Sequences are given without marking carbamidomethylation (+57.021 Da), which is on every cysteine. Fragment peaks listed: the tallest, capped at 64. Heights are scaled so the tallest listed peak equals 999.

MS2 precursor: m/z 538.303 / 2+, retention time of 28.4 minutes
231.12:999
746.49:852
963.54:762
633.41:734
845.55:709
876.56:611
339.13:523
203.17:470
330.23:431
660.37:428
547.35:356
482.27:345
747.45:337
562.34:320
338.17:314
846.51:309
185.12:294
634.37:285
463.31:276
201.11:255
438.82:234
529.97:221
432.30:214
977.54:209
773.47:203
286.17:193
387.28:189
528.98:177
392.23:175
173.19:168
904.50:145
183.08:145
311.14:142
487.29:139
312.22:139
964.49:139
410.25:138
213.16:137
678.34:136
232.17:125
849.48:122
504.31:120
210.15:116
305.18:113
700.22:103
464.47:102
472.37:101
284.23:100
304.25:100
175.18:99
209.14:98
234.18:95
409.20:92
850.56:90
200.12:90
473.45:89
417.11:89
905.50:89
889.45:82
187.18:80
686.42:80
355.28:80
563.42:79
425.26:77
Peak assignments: 234.18 y2; 305.18 y3; 392.23 y4; 463.31 y5; 562.34 y6; 633.41 y7; 746.49 y8; 845.55 y9; 231.12 b2; 330.23 b3; 213.16 b2-H2O; 425.26 b4-H2O; 203.17 a2; 464.47 y5 iso1; 563.42 y6 iso1; 634.37 y7 iso1; 747.45 y8 iso1; 846.51 y9 iso1
Match: TEVLAVASASK - high, 99%
Modifications: none
Molecular formula: C46H82N12O17
Calculated mass: 1074.5921 Da
Bond coverage: 8 of 10
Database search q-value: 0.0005
Neutral mass: 1074.591 Da
Order not shown by the fragments: T1-E2, S10-K11

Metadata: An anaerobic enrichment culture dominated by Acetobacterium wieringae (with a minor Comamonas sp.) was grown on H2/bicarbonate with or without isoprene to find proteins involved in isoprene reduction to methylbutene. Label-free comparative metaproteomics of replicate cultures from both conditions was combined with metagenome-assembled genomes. Conditions of this sample: organism: enrichment culture (Acetobacterium wieringae and Comamonas sp.); material: cells; medium: H2/bicarbonate minimal medium; treatment: isoprene; time: 10 days. The digestion used trypsin. Run on Orbitrap Fusion Lumos, fragmented with HCD. MS2 resolution: low (0.5 m/z tolerance).